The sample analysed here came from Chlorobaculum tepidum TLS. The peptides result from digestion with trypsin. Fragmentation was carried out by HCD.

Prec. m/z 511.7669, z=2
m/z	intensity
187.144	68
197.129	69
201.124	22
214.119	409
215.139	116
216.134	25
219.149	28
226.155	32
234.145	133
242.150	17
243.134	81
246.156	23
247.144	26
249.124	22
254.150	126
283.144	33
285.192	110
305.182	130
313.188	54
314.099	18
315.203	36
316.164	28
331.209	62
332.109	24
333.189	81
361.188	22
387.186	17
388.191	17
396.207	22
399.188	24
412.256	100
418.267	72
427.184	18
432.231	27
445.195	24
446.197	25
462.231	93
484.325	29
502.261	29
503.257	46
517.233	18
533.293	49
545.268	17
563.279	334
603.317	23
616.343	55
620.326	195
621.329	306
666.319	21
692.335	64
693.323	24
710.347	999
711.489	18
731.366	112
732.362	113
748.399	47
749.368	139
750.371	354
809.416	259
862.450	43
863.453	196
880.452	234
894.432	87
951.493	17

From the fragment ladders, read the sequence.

Precursor record: m/z 511.7669 | charge 2+ | neutral mass 1021.519 Da.

y series, C-terminal end first, starting from the mass of water plus a proton (19.018):
y2 246.156: +227.138 = a gap (could be A + R, or L/I + N, or Q + V, in either order)
y3 333.189: +87.033 = S
y4 462.231: +129.042 = E
y5 563.279: +101.048 = T
y6 710.347: +147.068 = F
y7 809.416: +99.069 = V
y8 880.452: +71.036 = A
y9 951.493: +71.041 = A
Interval from the last y ion to the full peptide (MH+): 71.03 = A

Here is the b series, read from the N-terminus and starting from a proton (1.007):
b(n) 214.119: +213.112 = a gap (could be G + R, or N + V, in either order)
b(n) 313.188: +99.069 = V

The steps fix AAAVFTES<gap 227.138>, where a mass stands for residues that they leave open.

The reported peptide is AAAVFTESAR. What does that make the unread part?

Gap 227.138 -> AR (227.138)
Whole peptide: calculated 1021.519 Da, measured 1021.519.

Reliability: confident
Assigned peaks: b3 = 214.119; internal VF-CO = 219.149; internal AAV = 242.150; y2 = 246.156; internal VF = 247.144; internal FT = 249.124; a4 = 285.192; b4 = 313.188; y3-NH3 = 316.164; y3 = 333.189; y7-H2O²⁺ = 396.207; y4 = 462.231; precursor-NH3²⁺ = 503.257; y5-H2O = 545.268; y5 = 563.279; y6-H2O = 692.335; y6-NH3 = 693.323; y6 = 710.347; y7 = 809.416; y8-H2O = 862.450; y8 = 880.452; y9 = 951.493